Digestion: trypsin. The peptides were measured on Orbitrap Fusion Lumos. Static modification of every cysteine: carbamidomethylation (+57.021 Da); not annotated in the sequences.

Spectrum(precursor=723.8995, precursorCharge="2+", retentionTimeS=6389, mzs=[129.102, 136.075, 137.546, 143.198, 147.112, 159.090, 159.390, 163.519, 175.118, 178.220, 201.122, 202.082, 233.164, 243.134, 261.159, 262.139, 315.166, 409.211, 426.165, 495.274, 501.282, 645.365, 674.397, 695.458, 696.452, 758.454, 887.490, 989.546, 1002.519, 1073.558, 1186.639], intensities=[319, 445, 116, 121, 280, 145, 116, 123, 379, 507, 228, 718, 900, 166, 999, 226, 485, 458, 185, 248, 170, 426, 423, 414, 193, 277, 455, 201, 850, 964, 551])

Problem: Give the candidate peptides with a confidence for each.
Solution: LFIADEIQTGLAR - high

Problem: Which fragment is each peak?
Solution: {"y(1)+": 175.118, "a(2)+": 233.164, "internal EI": 243.134, "b(2)+": 261.159, "y(6)+": 645.365, "y(7)+": 758.454, "y(8)+": 887.490, "y(9)+": 1002.519, "y(10)+": 1073.558, "y(11)+": 1186.639}

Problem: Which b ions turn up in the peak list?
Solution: b2.

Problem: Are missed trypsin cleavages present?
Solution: Zero.